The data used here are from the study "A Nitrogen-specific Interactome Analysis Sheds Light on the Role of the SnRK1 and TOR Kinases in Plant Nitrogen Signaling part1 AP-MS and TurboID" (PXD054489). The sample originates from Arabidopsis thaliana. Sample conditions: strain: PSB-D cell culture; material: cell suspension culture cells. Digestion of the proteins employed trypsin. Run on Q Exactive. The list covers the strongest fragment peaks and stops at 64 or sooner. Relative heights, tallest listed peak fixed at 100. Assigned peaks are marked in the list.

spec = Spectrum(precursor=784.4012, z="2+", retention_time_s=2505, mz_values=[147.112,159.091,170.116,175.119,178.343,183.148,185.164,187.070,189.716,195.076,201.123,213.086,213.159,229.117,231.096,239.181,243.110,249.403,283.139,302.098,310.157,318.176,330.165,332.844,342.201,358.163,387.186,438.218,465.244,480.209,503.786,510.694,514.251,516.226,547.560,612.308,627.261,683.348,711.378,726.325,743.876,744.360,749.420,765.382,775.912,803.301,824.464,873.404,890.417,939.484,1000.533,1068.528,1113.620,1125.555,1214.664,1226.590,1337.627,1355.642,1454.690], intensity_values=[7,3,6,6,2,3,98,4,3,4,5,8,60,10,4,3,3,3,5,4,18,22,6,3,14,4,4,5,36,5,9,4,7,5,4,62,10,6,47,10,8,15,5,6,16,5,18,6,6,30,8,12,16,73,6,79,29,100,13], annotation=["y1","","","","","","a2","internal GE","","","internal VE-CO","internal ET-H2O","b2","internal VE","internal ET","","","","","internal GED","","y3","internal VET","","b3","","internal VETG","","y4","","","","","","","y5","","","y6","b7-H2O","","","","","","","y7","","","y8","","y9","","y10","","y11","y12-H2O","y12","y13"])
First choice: IVETGEDIVFFGNK
Confidence: 99%
Other contenders: none close
PTMs: none
Elemental formula: C72H110N16O23
Mass error: -3.3 ppm
Intensity explained: 77%
Bonds covered: 12 of 13
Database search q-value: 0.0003